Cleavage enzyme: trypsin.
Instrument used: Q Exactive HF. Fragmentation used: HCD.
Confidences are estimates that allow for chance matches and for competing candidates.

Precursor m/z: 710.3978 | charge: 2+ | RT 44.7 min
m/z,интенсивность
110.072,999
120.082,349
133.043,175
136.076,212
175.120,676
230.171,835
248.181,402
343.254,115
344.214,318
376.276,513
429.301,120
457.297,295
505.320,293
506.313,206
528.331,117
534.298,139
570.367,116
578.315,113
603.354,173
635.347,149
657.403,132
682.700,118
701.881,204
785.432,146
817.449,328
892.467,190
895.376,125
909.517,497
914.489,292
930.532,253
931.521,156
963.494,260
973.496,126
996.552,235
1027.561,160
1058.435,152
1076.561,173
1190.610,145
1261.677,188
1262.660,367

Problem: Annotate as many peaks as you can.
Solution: imm(F) 120.08, y1 175.12, cleaved tag 230.17, b1 344.21, a2 429.30, b2 457.30, y4 506.31, b3 528.33, y5 635.35, p-NH3^2 701.88, b6 785.43, y8 892.47, b7 914.49, y9 963.49, b8 1027.56, y10 1076.56

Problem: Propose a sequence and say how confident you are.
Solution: [TMT6plex]-NLAGAEELFAR (near certain)

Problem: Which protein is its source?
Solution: Clathrin heavy chain 1 (Cltc, P11442), residues 356 to 366.

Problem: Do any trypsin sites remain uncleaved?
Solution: No missed cleavages.

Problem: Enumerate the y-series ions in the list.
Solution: y1, y4, y5, y8, y9 and y10.